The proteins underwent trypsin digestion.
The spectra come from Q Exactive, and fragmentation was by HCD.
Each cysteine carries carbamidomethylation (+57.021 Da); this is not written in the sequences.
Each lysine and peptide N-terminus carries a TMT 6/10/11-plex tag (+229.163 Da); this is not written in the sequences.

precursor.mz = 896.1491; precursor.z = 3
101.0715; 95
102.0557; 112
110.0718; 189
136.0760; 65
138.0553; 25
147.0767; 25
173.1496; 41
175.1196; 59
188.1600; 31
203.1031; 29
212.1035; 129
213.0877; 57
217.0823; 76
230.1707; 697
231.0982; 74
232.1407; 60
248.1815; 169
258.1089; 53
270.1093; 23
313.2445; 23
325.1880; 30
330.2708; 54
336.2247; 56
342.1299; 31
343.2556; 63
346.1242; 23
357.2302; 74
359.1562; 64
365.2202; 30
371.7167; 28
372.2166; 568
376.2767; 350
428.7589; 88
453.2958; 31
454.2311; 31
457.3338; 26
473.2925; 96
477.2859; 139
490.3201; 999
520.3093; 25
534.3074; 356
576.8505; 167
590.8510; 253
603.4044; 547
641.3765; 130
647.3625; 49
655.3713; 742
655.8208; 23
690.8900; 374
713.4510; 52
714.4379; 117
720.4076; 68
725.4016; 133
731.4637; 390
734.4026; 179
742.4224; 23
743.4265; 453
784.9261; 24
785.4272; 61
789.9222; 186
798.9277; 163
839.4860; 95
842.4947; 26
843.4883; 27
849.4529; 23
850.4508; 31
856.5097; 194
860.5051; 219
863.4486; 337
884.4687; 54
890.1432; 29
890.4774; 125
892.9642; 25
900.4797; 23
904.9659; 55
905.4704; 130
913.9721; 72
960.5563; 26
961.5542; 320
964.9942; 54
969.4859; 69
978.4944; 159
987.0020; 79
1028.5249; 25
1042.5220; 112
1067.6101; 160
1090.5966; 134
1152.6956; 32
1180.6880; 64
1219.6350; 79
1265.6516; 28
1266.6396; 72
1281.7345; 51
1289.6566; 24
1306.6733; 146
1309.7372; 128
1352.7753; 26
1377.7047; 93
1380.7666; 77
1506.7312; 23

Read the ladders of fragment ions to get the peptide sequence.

The neutral mass is 2685.425 Da for the 3+ precursor at m/z 896.1491.

y series, C-terminal end first, starting from the mass of water plus a proton (19.018):
y1 376.2767: +357.2589 = K(+229.16)
y2 490.3201: +114.0434 = N
y3 603.4044: +113.0843 = L/I
y4 731.4637: +128.0593 = Q
y5 860.5051: +129.0414 = E
y6 961.5542: +101.0491 = T
y7 1090.5966: +129.0424 = E
y8 1219.6350: +129.0384 = E
y9 1306.6733: +87.0383 = S
y10 1377.7047: +71.0314 = A
Interval from the last y ion to the full peptide (MH+): 1308.73 = an unread stretch

In the b series, reading runs from the N-terminus and begins at a proton (1.007):
b1 343.2556: +342.2483 = L/I with the terminal +229.16
b ion 743.4265: +400.1709 = an unread stretch
b ion 856.5097: +113.0832 = L/I
b ion 1067.6101: +211.1004 = a gap that fits N + P (order open)
b ion 1180.6880: +113.0779 = L/I
b ion 1309.7372: +129.0492 = E
b ion 1380.7666: +71.0294 = A

Sequence with mass gaps: L[gap 400.1709]L[gap 211.1004]LEASEETEQLNK. L stands for leucine or isoleucine, which have the same mass.

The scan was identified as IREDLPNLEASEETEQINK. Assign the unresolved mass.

400.1709: RED, 400.171 by calculation
211.1004: PN, 211.096 by calculation
The peptide's calculated mass is 2685.423 Da.

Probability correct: 0.99
Identified fragments:
mz,ion
101.0715,immonium Q
102.0557,immonium E
203.1031,internal-ET-CO
212.1035,internal-PN
213.0877,internal-ET-H2O
217.0823,internal-SE
230.1707,intact tag
231.0982,internal-ET
258.1089,internal-EQ
325.1880,internal-LPN
343.2556,b1
346.1242,internal-SEE
359.1562,internal-TEQ
372.2166,b4++
376.2767,y1
428.7589,b5++
454.2311,internal-PNLE
473.2925,y2-NH3
477.2859,b6++
490.3201,y2
534.3074,b7++
590.8510,b8++
603.4044,y3
655.3713,b9++
690.8900,b10++
713.4510,y4-H2O
714.4379,y4-NH3
731.4637,y4
734.4026,b11++
743.4265,b4
789.9222,b12-H2O++
798.9277,b12++
839.4860,b5-NH3
842.4947,y5-H2O
856.5097,b5
860.5051,y5
863.4486,b13++
890.1432,p-H2O+++
890.4774,p-NH3+++
904.9659,b14-H2O++
913.9721,b14++
961.5542,y6
969.4859,b15-H2O++
978.4944,b15++
1042.5220,b16++
1067.6101,b7
1090.5966,y7
1152.6956,a8
1180.6880,b8
1219.6350,y8
1281.7345,a9
1289.6566,y9-NH3
1306.6733,y9
1309.7372,b9
1352.7753,a10
1377.7047,y10
1380.7666,b10